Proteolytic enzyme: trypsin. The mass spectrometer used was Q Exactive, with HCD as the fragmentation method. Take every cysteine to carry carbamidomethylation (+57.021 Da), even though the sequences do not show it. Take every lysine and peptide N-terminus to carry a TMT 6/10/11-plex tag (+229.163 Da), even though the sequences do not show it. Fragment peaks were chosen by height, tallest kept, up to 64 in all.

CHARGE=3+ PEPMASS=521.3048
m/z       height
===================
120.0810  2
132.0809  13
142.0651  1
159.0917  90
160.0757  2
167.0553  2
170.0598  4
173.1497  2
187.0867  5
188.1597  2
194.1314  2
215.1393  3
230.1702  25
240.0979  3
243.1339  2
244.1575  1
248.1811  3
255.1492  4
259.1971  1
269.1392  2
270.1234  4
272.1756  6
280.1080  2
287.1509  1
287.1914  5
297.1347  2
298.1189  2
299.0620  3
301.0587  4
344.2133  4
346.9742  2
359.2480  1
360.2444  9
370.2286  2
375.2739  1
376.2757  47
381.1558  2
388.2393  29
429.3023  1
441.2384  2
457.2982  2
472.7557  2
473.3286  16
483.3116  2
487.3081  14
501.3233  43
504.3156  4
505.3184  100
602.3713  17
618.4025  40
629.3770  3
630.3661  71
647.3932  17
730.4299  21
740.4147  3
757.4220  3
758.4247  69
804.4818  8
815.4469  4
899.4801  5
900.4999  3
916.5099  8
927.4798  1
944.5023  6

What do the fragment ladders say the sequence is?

Precursor m/z 521.3048, charge 3+, neutral mass 1560.893 Da.

Reading from the C-terminal end, the y series starts at water plus a proton (19.018):
y1 376.2757: +357.2579 = K(+229.16)
y2 505.3184: +129.0427 = E
y3 618.4025: +113.0841 = L/I
y4 804.4818: +186.0793 = W
How far from the last y ion to MH+? 757.42 = a gap of unknown composition

b series read N-terminus first; origin at a proton (1.007):
b1 287.1914: +286.1841 = G with the terminal +229.16
b2 388.2393: +101.0479 = T
b3 501.3233: +113.0840 = L/I
b4 630.3661: +129.0428 = E
b5 758.4247: +128.0586 = Q
b6 944.5023: +186.0776 = W
Going from the last b ion to the whole peptide (MH+ minus water): 599.39 = a gap of unknown composition

With a calculated mass of 1560.892 Da, GTLEQWIEK is the matched peptide. Note that the steps do not separate L from I.

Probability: 99%
Peak labels: 376.2757 -> y_1, 505.3184 -> y_2, 618.4025 -> y_3, 804.4818 -> y_4, 287.1914 -> b_1, 388.2393 -> b_2, 501.3233 -> b_3, 630.3661 -> b_4, 758.4247 -> b_5, 944.5023 -> b_6, 359.2480 -> y_1-NH3, 487.3081 -> y_2-H2O, 244.1575 -> y_2-H2O++, 370.2286 -> b_2-H2O, 483.3116 -> b_3-H2O, 740.4147 -> b_5-H2O, 927.4798 -> b_6-NH3, 259.1971 -> a_1, 360.2444 -> a_2, 473.3286 -> a_3, 602.3713 -> a_4, 730.4299 -> a_5, 916.5099 -> a_6, 215.1393 -> TL internal, 243.1339 -> LE internal, 159.0917 -> imm W, 230.1702 -> intact tag